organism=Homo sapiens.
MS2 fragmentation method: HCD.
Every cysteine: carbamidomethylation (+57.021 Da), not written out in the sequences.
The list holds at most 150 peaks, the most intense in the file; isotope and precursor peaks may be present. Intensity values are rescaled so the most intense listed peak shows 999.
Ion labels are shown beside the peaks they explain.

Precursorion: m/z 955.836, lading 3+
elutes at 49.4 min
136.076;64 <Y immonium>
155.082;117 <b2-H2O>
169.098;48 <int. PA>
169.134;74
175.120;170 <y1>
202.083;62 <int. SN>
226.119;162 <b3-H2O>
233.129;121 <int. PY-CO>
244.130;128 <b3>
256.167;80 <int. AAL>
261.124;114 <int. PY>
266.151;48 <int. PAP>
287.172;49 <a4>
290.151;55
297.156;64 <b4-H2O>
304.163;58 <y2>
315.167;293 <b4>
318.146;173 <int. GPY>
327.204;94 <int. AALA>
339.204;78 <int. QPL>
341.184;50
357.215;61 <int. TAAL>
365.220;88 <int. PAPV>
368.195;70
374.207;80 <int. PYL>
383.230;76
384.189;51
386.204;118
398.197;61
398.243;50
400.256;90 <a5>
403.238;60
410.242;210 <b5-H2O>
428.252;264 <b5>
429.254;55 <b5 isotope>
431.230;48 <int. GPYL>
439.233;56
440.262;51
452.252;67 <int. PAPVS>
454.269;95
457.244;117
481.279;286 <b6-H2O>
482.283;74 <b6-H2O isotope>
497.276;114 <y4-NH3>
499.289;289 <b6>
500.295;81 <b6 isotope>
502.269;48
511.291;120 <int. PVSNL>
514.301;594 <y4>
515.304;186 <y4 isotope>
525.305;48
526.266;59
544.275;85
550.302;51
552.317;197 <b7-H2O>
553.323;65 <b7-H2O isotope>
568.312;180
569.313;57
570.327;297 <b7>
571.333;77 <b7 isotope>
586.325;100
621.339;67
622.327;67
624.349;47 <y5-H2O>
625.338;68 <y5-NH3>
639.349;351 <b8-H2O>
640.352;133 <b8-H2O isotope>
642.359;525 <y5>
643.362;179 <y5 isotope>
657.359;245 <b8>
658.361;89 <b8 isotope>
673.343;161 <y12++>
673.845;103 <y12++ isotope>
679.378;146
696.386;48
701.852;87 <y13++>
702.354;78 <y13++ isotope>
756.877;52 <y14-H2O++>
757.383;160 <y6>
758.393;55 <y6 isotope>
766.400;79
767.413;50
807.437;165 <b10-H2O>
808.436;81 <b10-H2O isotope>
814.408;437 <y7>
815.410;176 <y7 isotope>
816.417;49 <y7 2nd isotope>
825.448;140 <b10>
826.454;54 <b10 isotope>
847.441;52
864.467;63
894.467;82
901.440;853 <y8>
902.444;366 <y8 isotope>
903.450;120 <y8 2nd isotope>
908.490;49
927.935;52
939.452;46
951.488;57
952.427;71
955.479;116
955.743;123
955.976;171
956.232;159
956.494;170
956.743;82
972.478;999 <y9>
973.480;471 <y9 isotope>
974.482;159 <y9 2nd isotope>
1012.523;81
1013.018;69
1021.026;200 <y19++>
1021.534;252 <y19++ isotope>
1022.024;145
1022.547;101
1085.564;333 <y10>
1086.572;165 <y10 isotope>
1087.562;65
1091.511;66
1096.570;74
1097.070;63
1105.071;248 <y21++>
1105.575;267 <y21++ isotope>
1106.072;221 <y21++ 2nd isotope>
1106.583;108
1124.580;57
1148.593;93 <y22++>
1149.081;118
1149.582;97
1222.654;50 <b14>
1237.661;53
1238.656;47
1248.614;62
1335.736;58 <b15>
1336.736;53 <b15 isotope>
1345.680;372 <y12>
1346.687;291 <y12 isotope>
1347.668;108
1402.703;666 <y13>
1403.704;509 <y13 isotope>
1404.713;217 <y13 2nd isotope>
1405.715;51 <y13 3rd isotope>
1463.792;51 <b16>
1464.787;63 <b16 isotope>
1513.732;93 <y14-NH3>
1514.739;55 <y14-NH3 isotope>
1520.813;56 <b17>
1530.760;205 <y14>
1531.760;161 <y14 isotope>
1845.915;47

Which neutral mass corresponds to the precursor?
2864.486 Da, where the mass equals 3 times (m/z − 1.00728).

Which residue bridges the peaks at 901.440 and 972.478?
It works out to 71.038, which fits alanine (A) (residue mass 71.037).

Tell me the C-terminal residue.
R, that is, arginine.

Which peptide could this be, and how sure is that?
1. ATAALAASPAPVSNLQGPYLASGDQPLER [near certain]

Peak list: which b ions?
b3, b4, b5, b6, b7, b8, b10, b14, b15, b16 and b17.

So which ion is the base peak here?
The peak at m/z 972.478 belongs to y9, i.e. the last 9 residues (ASGDQPLER), charge 1+.